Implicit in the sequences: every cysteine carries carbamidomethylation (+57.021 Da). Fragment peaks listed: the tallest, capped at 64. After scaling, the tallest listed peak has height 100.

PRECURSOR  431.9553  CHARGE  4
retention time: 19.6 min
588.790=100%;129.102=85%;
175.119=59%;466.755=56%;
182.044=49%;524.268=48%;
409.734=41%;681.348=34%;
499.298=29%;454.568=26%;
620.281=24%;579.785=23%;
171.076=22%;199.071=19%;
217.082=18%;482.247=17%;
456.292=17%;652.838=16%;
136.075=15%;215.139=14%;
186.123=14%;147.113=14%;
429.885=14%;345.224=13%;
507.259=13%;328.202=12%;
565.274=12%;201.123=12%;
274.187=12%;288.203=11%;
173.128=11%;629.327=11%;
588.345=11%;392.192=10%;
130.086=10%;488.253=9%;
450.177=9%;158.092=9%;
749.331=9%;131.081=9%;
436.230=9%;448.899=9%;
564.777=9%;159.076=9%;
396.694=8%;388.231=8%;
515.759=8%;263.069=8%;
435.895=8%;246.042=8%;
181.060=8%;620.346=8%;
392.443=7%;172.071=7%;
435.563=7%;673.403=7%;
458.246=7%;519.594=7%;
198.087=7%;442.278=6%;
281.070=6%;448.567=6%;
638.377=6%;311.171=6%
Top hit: DM[Oxidation]TGKEDNYRGPAVR (99%)
Formula: C70H113N23O26S; Cleavages seen: 13 of 14; Protein: Coatomer subunit gamma-1 (COPG1, Q9Y678); Neutral mass: 1723.792 Da; Order taken from the database: D1-M2
Peak labels:
131.081 internal-TG-CO
136.075 immonium Y
158.092 y1-NH3
159.076 internal-TG
175.119 y1
186.123 internal-GK
199.071 b2-CH4SO
263.069 b2
274.187 y2
328.202 y6^2
345.224 y3
409.734 y7^2
435.563 y11^3
435.895 y11^3 isotope
436.230 y11^3 2nd isotope
442.278 y4
454.568 y12^3
458.246 y8-NH3^2
466.755 y8^2
488.253 y13^3
499.298 y5
515.759 y9-NH3^2
524.268 y9^2
579.785 y10-H2O^2
588.790 y10^2
638.377 y6-NH3
652.838 y11^2
681.348 y12^2

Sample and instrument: The sample was obtained from Homo sapiens. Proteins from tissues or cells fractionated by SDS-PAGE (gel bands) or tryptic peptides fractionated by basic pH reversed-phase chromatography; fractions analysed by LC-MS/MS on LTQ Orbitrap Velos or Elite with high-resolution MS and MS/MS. Sample conditions: clinical group: histologically normal; time: fetal; material: gut; extract: basic reversed-phase peptide fractionation; method: basic reversed-phase fractionation, LTQ Orbitrap Elite; fraction: 23. Enzyme: trypsin. Peptides were fragmented with HCD.